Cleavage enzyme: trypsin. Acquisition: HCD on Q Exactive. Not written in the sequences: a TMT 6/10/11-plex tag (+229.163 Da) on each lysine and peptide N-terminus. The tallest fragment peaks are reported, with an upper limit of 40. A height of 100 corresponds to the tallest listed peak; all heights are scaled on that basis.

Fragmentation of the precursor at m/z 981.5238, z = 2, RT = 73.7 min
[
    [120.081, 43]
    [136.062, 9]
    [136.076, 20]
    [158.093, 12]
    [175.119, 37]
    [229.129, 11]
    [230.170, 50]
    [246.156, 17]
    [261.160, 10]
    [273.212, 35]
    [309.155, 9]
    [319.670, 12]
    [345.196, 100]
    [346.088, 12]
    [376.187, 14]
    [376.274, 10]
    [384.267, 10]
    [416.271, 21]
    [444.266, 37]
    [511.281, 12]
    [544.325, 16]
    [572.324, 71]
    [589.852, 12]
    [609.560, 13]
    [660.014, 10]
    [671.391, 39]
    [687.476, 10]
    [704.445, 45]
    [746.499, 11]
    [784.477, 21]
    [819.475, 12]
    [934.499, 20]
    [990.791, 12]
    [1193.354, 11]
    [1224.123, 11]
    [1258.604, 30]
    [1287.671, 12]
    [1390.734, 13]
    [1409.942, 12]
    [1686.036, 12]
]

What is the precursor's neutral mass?
M = (m/z − 1.00728) × 2 = 1961.033 Da.

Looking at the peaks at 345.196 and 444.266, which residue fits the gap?
The peaks are 99.070 apart, matching valine (V) with residue mass 99.068.

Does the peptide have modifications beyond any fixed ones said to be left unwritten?
No modification to report.

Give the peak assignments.
175.12: y1 +R; 246.16: y2 +A; 704.45: y6; 819.48: y7 +D; 934.50: y8 +D; 345.20: b1 +D; 444.27: b2 +V; 572.32: b3 +Q; 671.39: b4 +V; 784.48: b5 +L; 1258.60: b9; 158.09: y1-NH3; 229.13: y2-NH3; 416.27: a2; 544.33: a3; 261.16: internal FI; 346.09: internal DDD; 376.19: internal DFI; 120.08: F immonium; 230.17: cleaved tag

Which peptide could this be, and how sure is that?
DVQVLEDDDFIVVAR, 99%

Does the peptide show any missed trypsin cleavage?
There are none.

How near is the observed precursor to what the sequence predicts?
The theoretical m/z is 981.5227, which gives an error of +1.1 ppm.

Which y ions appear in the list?
y1, y2, y6, y7 and y8.